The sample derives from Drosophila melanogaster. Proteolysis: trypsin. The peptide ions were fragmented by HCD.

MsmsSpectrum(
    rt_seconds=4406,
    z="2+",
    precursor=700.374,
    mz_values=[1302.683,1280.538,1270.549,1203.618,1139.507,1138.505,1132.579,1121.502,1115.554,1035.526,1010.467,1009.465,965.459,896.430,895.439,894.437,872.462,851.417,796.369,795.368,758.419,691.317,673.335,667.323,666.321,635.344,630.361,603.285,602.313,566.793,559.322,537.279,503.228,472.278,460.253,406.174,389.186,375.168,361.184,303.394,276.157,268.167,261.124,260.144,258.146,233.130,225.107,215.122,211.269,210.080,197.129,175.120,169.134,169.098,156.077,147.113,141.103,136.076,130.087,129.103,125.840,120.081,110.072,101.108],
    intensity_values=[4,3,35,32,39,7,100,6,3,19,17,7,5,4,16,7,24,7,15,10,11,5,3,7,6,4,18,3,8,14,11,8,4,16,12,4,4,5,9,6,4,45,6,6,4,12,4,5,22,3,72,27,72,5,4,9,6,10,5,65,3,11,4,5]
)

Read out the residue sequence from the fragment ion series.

Since the precursor at m/z 700.374 has charge 2+, its neutral mass is 1398.733 Da.

The y ions, taken from the C-terminus, build up from water plus a proton (19.018):
y1 175.120: +156.102 = R
y 361.184: +186.064 = a gap that fits W, or A + D, or E + G (order open)
y 460.253: +99.069 = V
y 559.322: +99.069 = V
y 630.361: +71.039 = A
y 758.419: +128.058 = Q
y 872.462: +114.043 = N
y 1035.526: +163.064 = Y
y 1132.579: +97.053 = P
y 1203.618: +71.039 = A
y 1302.683: +99.065 = V
Mass difference, last y ion to MH+: 97.06 = P

The b ions, taken from the N-terminus, build up from a proton (1.007):
b2 197.129: +196.122 = a gap that fits P + V (order open)
b3 268.167: +71.038 = A

Reading, N- to C-terminus: PVAPYNQAVV<gap 186.064>R (unresolved stretches are given as masses).

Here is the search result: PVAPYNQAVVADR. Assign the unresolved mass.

AD accounts for the 186.064 gap (calc. 186.064).
The peptide's calculated mass is 1398.726 Da.

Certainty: confident
Ion assignments: 136.076 -> immonium Y, 141.103 -> int. AP-CO, 169.098 -> int. AP, 169.134 -> a2, 175.120 -> y1, 197.129 -> b2, 233.130 -> int. PY-CO, 261.124 -> int. PY, 268.167 -> b3, 361.184 -> y3, 375.168 -> int. PYN, 406.174 -> int. YNQ, 460.253 -> y4, 503.228 -> int. PYNQ, 559.322 -> y5, 566.793 -> y10++, 602.313 -> y11++, 630.361 -> y6, 673.335 -> int. PYNQAV, 758.419 -> y7, 872.462 -> y8, 1035.526 -> y9, 1115.554 -> y10-NH3, 1132.579 -> y10, 1203.618 -> y11, 1302.683 -> y12